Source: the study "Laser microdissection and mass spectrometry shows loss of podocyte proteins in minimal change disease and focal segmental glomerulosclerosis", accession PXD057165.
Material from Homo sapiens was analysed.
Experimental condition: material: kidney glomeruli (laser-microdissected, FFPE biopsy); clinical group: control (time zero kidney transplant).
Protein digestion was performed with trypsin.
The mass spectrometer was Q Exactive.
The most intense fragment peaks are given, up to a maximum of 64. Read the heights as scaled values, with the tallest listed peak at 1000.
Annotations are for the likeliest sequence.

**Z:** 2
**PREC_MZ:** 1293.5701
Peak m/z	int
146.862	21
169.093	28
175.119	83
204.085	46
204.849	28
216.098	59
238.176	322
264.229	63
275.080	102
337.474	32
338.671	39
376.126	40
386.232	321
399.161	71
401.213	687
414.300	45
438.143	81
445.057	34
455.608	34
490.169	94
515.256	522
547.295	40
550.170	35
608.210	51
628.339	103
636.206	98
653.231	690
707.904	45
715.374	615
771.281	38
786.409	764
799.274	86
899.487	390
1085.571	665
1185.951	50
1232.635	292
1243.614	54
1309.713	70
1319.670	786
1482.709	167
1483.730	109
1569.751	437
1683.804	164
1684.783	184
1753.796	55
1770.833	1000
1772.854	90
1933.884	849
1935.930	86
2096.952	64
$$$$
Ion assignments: 175.119 y1 +R | 401.213 y3 +PE | 515.256 y4 +N | 628.339 y5 +L | 715.374 y6 +S | 786.409 y7 +A | 899.487 y8 +L | 1085.571 y9 +W | 1232.635 y10 +F | 1319.670 y11 +S | 1482.709 y12 +Y | 1569.751 y13 +S | 1683.804 y14 +N | 1770.833 y15 +S | 1933.884 y16 +Y | 2096.952 y17 +Y | 216.098 b2 +[Carbamidomethyl]-GT | 376.126 b3 +C[Carbamidomethyl] | 490.169 b4 +N | 653.231 b5 +Y | 1753.796 y15-NH3 | 636.206 b5-NH3 | 799.274 b6-NH3 | 275.080 internal C[Carbamidomethyl]N | 438.143 internal C[Carbamidomethyl]NY
Proposed sequence: [Carbamidomethyl]-GTC[Carbamidomethyl]NYYSNSYSFWLASLNPER
Reliability: 0.50